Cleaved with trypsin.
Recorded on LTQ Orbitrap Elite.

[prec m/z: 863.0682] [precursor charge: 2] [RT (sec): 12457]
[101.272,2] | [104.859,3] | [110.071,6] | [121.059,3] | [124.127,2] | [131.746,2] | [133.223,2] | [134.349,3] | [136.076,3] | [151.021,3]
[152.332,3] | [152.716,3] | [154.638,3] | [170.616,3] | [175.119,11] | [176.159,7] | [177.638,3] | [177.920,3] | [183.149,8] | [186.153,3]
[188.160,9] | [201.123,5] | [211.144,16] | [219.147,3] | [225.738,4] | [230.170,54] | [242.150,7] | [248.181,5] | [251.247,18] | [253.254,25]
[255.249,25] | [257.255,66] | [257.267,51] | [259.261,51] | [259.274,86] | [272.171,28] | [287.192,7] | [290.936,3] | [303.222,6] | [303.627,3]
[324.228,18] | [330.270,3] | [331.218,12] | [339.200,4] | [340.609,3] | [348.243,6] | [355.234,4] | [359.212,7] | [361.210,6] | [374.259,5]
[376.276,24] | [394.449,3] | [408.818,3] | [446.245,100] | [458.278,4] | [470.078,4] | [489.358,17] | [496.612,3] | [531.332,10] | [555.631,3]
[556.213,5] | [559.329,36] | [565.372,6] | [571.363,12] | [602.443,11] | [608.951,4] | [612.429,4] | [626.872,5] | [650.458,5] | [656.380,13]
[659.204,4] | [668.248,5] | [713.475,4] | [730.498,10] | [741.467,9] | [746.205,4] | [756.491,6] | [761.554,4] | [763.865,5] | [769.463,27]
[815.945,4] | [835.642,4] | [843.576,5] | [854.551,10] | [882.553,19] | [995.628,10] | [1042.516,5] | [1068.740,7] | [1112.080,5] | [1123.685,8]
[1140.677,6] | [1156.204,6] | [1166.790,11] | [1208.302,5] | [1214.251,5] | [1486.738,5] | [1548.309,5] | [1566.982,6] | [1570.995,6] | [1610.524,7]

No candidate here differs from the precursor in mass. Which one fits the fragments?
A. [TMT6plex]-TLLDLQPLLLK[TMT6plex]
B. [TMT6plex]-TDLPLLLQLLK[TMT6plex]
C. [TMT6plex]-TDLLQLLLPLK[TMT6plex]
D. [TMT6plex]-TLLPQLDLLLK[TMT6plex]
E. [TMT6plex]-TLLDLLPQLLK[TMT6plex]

[TMT6plex]-TDLPLLLQLLK[TMT6plex], option B. Matched b and y fragment ions: 5 for A, 14 for B, 6 for C, 5 for D and 7 for E.

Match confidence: high
Assignments: 376.276 y1 +K[TMT6plex] | 489.358 y2 +L | 602.443 y3 +L | 730.498 y4 +Q | 843.576 y5 +L | 1166.790 y8 +PLL | 331.218 b1 +[TMT6plex]-T | 446.245 b2 +D | 559.329 b3 +L | 656.380 b4 +P | 769.463 b5 +L | 882.553 b6 +L | 995.628 b7 +L | 1123.685 b8 +Q | 713.475 y4-NH3 | 303.222 a1 | 531.332 a3 | 741.467 a5 | 854.551 precursor-NH3++ | 324.228 internal LPL | 355.234 internal LLQ | 565.372 internal PLLLQ | 230.170 tag ion